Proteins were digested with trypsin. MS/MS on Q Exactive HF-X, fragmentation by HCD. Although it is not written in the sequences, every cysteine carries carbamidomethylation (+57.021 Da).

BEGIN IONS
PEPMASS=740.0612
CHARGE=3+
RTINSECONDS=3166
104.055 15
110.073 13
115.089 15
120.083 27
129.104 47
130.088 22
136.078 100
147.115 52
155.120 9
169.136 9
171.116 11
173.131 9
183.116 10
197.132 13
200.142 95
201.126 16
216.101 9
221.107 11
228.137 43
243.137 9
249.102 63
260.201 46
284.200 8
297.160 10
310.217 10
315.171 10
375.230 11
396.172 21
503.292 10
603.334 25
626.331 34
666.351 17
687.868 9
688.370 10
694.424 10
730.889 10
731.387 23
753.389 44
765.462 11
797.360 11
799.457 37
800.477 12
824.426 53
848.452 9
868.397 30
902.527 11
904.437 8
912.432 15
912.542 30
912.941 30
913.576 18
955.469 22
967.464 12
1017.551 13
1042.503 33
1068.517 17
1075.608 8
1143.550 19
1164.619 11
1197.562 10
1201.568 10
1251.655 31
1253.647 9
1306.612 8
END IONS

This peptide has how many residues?
Residues: 20.

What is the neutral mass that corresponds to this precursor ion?
Evaluating 3 × (m/z − 1.00728) gives 2217.162 Da.

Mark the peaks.
- y1, 147.115
- y2, 260.201
- y3, 375.230
- y4, 503.292
- y5, 666.351
- y6, 753.389
- y7, 824.426
- y8, 955.469
- y9, 1042.503
- y10, 1143.550
- y11, 1306.612
- b2, 200.142
- b6, 603.334
- b8, 799.457
- b9, 912.542
- b10, 1075.608
- y1-H2O, 129.104
- y1-NH3, 130.088
- b2-NH3, 183.116
- int. PV-CO, 169.136
- int. PV, 197.132
- int. PVL, 310.217
- imm(M), 104.055
- imm(F), 120.083
- imm(Y), 136.078

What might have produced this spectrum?
AKFNAAPVLYTSMASYQDLK (90%)

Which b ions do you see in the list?
b2, b6, b8, b9 and b10.

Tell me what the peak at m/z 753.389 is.
m/z 753.389 is due to y6, that is, the last 6 residues (SYQDLK), charge 1+.

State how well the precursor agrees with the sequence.
The calculated m/z comes out at 740.0453, for an error of +21.5 ppm.

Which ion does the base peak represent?
m/z 136.078 corresponds to imm(Y), i.e. the immonium ion of tyrosine.